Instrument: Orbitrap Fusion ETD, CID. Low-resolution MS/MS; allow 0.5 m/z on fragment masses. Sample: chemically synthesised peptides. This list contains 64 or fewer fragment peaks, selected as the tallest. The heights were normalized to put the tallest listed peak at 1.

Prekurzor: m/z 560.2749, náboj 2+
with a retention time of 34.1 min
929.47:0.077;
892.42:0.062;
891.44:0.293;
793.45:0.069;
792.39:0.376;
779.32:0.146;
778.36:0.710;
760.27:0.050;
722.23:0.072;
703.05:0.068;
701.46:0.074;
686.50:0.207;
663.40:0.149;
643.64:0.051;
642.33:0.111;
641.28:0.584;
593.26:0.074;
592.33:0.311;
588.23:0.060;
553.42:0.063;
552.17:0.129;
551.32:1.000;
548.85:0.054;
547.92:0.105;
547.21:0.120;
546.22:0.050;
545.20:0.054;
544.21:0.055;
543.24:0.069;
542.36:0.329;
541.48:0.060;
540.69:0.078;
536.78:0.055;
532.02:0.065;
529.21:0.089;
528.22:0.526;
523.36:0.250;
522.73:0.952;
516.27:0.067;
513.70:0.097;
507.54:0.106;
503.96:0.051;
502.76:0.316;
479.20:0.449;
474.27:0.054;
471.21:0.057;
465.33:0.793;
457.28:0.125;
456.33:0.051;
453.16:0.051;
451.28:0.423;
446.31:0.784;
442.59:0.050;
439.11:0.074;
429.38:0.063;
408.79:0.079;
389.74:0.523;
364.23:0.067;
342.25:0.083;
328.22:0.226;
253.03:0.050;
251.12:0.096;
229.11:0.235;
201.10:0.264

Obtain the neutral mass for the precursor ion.
1118.535 Da, which is the difference m/z − 1.00728 multiplied by 2.

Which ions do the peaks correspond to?
y3+ = 328.22 | y4+ = 457.28 | y5+ = 528.22 | y6+ = 641.28 | y7+ = 778.36 | y7++ = 389.74 | y8+ = 891.44 | y8++ = 446.31 | y9++ = 502.76 | b2+ = 229.11 | b3+ = 342.25 | b4+ = 479.20 | b5+ = 592.33 | b6+ = 663.40 | b7+ = 792.39 | b8+ = 929.47 | b8++ = 465.33 | b9++ = 522.73 | y4-H2O+ = 439.11 | y7-H2O+ = 760.27 | a2+ = 201.10 | a4+ = 451.28 | prec-H2O++ = 551.32 | y5+ M+1 = 529.21 | b5+ M+1 = 593.26 | y6+ M+1 = 642.33 | y7+ M+1 = 779.32 | b7+ M+1 = 793.45 | y8+ M+1 = 892.42

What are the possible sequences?
DILHLAEHDG (very strong, 99%)

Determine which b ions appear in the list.
b2, b3, b4, b5, b6, b7, b8 and b9.

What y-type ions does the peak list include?
y3, y4, y5, y6, y7, y8 and y9.

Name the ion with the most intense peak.
The annotation at m/z 551.32 is prec-H2O++, which stands for the whole peptide after loss of water.